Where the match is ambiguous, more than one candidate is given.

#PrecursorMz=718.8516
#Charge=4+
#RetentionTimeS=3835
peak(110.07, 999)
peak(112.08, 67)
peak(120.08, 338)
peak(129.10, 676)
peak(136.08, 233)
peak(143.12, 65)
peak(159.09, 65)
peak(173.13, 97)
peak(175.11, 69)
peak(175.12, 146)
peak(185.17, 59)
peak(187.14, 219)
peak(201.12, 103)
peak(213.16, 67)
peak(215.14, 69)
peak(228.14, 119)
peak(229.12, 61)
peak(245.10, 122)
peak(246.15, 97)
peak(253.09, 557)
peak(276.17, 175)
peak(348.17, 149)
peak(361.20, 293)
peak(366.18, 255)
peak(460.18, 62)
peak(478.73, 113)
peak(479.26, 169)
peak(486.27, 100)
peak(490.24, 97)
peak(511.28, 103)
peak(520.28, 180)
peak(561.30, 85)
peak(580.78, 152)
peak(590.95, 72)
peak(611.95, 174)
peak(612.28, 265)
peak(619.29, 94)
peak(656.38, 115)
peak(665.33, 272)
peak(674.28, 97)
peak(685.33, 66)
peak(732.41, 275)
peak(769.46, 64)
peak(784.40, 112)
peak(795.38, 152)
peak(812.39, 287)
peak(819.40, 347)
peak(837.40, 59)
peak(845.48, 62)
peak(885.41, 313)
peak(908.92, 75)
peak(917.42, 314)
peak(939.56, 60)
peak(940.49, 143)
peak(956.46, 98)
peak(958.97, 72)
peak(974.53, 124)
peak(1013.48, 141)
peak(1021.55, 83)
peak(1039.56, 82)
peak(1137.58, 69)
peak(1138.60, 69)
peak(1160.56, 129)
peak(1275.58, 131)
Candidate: HDIIGEFKVPM(ox)NTVDFGHVTEEWR
Probability correct: 99%
Competing matches: nothing close
Mods: oxidation on M11 | Elemental formula: C129H190N34O39S | Calculated monoisotopic mass: 2871.3650 Da | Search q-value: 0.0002 | Residues the ladder does not order: H1-D2, G5-E6, P10-M11, N12-V14, V19-T20, W23-R24
Assigned peaks:
110.07 Imm-H
120.08 Imm-F
159.09 Imm-W
173.13 int. TV-CO
201.12 int. TV
229.12 int. DI
245.10 int. PM(ox)
253.09 b2
276.17 int. FK
348.17 b3-H2O
361.20 y2
366.18 b3
478.73 y7++
479.26 b4
490.24 y3
511.28 b9-H2O++
520.28 b9++
580.78 y9++
611.95 y15+++
612.28 y15+++ M+1
619.29 y4
665.33 b6
674.28 int. PM(ox)NTVD
685.33 b18+++
784.40 a7
795.38 y13++
812.39 b7
819.40 y6
885.41 y15-CH4SO++
917.42 y15++
940.49 b8
956.46 y7
958.97 b17++
1013.48 y8
1021.55 b9-H2O
1039.56 b9
1160.56 y9
1275.58 y10

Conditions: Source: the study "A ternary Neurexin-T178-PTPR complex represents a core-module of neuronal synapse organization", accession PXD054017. Species in the dataset: Mus musculus and Rattus norvegicus. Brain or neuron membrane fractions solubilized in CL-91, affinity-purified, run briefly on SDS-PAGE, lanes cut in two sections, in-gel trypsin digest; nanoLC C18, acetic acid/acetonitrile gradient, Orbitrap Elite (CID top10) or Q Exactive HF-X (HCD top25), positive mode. The protease used was trypsin. Method used for fragmentation: HCD.